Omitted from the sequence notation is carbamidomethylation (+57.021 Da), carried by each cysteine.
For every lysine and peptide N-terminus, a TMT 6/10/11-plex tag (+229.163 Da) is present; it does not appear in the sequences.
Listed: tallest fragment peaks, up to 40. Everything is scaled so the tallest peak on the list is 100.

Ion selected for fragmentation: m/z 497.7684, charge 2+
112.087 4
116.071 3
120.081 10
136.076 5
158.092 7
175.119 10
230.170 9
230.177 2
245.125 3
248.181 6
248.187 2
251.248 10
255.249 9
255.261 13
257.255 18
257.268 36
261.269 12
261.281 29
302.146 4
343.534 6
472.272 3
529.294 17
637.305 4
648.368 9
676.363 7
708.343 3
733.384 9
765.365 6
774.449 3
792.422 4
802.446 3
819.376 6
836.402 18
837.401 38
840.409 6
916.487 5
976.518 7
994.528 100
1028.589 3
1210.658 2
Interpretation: GAGGGFGSR
Estimated probability: 99%
Calculated monoisotopic mass: 993.5195 Da; Share of listed intensity explained: 44%; Termini: one end was not made by the enzyme; Residues the ladder does not order: none
Fragment assignments: {"112.087": "immonium R-NH3", "120.081": "immonium F", "158.092": "y1-NH3", "175.119": "y1", "230.170": "tag ion", "245.125": "y2-NH3", "302.146": "y3-NH3", "472.272": "b4", "529.294": "b5", "637.305": "y7", "648.368": "a6", "676.363": "b6", "708.343": "y8", "733.384": "b7", "994.528": "parent"}

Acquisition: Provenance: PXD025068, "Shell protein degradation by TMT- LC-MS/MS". The sample comes from Spondylus gaederopus. enzyme=trypsin. Run on Q Exactive HF.